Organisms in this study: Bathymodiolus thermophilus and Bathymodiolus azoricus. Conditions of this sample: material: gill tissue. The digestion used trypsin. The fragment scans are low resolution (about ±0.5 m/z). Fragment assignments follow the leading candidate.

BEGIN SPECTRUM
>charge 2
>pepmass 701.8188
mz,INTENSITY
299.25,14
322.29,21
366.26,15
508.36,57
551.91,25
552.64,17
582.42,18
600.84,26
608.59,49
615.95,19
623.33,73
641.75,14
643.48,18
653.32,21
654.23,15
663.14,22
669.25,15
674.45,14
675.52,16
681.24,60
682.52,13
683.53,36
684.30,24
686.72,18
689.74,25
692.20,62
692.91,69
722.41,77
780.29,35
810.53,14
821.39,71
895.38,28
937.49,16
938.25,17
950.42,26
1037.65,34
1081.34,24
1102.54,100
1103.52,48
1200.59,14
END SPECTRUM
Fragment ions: y_2 at 322.29, y_4 at 508.36, y_5 at 623.33, y_6 at 722.41, y_7 at 821.39, y_8 at 950.42, y_9 at 1037.65, y_10 at 1200.59, y_10 2+ at 600.84, b_3 at 366.26, b_5 at 582.42, b_6 at 681.24, b_7 at 780.29, b_8 at 895.38, b_10 at 1081.34, a_6 at 653.32, prec-H2O 2+ at 692.91
Match: MAYSEVVDGEFR
Assignment confidence: very strong, 99%
PTMs: none
Chemical formula: C61H91N15O21S
Calculated monoisotopic mass: 1401.6235 Da
Backbone bonds with an ion: 8 of 11
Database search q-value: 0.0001
Measured neutral mass: 1401.623 Da